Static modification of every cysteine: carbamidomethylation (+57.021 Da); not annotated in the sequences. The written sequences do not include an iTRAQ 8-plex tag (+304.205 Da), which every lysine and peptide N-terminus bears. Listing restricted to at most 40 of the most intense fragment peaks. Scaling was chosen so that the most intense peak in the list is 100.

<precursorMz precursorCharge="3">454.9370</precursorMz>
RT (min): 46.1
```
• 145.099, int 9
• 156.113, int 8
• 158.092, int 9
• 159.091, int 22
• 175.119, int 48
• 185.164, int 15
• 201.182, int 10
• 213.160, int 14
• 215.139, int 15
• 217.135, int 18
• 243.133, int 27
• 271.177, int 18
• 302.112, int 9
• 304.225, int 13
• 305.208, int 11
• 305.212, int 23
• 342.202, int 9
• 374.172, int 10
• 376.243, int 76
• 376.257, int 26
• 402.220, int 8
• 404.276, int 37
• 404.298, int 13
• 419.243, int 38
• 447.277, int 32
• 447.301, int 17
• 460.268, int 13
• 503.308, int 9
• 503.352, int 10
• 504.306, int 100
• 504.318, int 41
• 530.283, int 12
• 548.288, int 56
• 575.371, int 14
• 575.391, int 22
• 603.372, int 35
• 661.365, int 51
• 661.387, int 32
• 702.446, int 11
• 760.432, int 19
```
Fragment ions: 175.119 = y1+ +R | 419.243 = y3+ +MI | 548.288 = y4+ +E | 661.365 = y5+ +L | 760.432 = y6+ +V | 376.243 = b1+ +A | 447.277 = b2+ +A | 504.306 = b3+ +G | 603.372 = b4+ +V | 702.446 = b5+ +V | 158.092 = y1-NH3+ | 271.177 = y2-NH3+ | 402.220 = y3-NH3+ | 530.283 = y4-H2O+ | 185.164 = internal-VL-CO | 213.160 = internal-VL | 215.139 = internal-LE-CO | 243.133 = internal-LE | 342.202 = internal-VLE | 374.172 = internal-LEM | 305.212 = whole tag
Match: AAGVVLEMIR - almost certain
Modifications: only the fixed ones | Chemical formula: C53[13C]7H107N16[15N]O16S | Intensity explained: 65% | Backbone bonds with an ion: 8 of 9 | Organism: Felis catus | Observed mass: 1361.789 Da

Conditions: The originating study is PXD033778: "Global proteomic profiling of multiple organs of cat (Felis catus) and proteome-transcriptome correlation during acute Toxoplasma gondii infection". The origin of the sample is Felis catus. Sample conditions: time: 7 days post-infection. Digestion: trypsin. These spectra were measured on TripleTOF 5600.